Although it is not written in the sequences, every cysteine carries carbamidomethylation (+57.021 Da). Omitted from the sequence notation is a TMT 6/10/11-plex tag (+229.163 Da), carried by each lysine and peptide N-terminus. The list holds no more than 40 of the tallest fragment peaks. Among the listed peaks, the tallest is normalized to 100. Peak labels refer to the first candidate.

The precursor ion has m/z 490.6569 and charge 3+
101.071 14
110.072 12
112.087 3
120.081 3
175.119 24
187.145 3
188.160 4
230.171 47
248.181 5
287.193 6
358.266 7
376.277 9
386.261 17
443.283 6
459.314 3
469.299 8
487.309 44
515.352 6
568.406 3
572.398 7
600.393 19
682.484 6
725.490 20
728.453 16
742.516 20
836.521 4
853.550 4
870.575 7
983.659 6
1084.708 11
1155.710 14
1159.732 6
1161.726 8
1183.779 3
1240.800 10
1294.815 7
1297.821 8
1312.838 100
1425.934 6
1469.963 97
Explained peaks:
- 101.07: imm(Q)
- 112.09: imm(R-NH3)
- 175.12: y1
- 230.17: whole tag
- 287.19: b1
- 358.27: a2
- 386.26: b2
- 459.31: a3
- 469.30: b3-H2O
- 487.31: b3
- 515.35: y2-NH3
- 568.41: int(PLK)
- 572.40: a4
- 600.39: b4
- 725.49: y4-NH3
- 728.45: b5
- 742.52: y4
- 853.55: y5-NH3
- 870.58: y5
- 983.66: y6
- 1084.71: y7
- 1183.78: y8
- 1469.96: prec
Top candidate: GVTIQPLKR
P(correct): 0.99
Other possibilities: nothing close
Mods: only the fixed ones | Share of listed intensity explained: 65% | Cleavages seen: 6 of 8 | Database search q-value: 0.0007 | Protein's organism: Homo sapiens | Observed mass: 1468.949 Da

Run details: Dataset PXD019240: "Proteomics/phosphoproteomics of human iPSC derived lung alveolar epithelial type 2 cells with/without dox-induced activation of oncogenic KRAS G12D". Species sampled: Homo sapiens. Conditions of this sample: strain: iPSC line with NKX2-1 GFP and SFTPC tdTomato reporters; material: iPSC-derived alveolar epithelial type 2 cells; genotype: doxycycline-inducible KRAS G12D in AAVS1; extract: whole proteome; tmt mix: doxycycline vs vehicle. Peptides were generated by digestion with trypsin. The spectra were recorded on Q Exactive HF-X. Peaks come from MaxQuant's processed lists, in which most multiply charged fragments are given as 1+.